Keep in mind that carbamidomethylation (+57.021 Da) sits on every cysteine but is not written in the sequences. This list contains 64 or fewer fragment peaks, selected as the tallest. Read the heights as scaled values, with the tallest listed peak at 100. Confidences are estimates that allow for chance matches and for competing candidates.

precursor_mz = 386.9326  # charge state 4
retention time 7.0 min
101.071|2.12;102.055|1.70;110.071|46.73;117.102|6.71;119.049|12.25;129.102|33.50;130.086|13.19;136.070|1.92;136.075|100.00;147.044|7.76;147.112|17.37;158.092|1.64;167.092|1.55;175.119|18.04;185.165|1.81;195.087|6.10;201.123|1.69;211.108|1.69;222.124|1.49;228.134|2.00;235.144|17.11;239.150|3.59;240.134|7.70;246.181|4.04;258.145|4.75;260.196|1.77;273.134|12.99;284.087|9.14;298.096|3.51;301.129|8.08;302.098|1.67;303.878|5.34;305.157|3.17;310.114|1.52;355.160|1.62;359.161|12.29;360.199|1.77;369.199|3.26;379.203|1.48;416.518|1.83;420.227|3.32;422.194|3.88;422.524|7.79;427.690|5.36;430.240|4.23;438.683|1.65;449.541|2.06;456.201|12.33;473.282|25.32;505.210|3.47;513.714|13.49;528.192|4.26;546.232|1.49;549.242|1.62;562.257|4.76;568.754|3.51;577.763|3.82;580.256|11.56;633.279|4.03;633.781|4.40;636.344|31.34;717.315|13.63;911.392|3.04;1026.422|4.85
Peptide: YVQKDGHHCCLK
Assignment confidence: high
Runners-up: none
Monoisotopic mass: 1543.7024 Da; Explained intensity: 61%; Bonds covered: 9 of 11; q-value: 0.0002; Protein's organism: Homo sapiens
Ion assignments:
Imm-Q 101.07
Imm-H 110.07
y1-H2O 129.10
y1-NH3 130.09
Imm-Y 136.08
y1 147.11
internal GH-CO 167.09
internal GH 195.09
internal VQ 228.13
a2 235.14
y2 260.20
internal HC 298.10
internal DGH 310.11
y5^2 359.16
y3 420.23
y6^2 427.69
y7^2 456.20
y8^2 513.71
y9-H2O^2 568.75
y9^2 577.76
y4 580.26
y10-NH3^2 633.28
y10-NH3^2 13C 633.78
y5 717.32
y7 911.39
y8 1026.42

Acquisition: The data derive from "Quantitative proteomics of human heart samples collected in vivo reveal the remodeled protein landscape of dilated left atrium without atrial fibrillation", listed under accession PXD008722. The sample is from Homo sapiens. Sample conditions: material: right atrium biopsy; clinical group: mitral valve regurgitation; fraction: 12. Digestion protease: trypsin. MS2 spectra: HCD, acquired on Q Exactive.